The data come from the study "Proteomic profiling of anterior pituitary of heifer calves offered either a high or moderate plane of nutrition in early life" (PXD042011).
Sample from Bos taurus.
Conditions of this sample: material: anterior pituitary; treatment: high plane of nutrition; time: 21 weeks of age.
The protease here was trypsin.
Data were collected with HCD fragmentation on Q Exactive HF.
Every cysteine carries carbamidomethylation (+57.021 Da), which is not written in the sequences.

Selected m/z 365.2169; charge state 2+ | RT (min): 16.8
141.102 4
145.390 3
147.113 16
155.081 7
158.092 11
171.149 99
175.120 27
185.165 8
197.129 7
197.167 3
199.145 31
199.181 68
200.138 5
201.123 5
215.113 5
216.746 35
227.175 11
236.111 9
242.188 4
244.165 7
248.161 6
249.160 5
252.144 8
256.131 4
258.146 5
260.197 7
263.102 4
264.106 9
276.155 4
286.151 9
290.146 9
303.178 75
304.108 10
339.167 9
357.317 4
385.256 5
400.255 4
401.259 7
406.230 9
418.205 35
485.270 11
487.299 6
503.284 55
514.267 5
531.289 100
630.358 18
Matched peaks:
y1 +R: 175.120
y3 +AG: 303.178
y4 +D: 418.205
y5 +L: 531.289
y6 +V: 630.358
b2 +VV: 199.145
y1-NH3: 158.092
y2-NH3: 215.113
y3-NH3: 286.151
y5-NH3: 514.267
a2: 171.149
Leading candidate: VVLDAGR (high)
Mods: none; Calculated mass: 728.4181 Da; Mass error: +1.6 ppm; Matched intensity: 53%; Bonds covered: 5 of 6; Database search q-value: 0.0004; Stretches of unproven order: A5-G6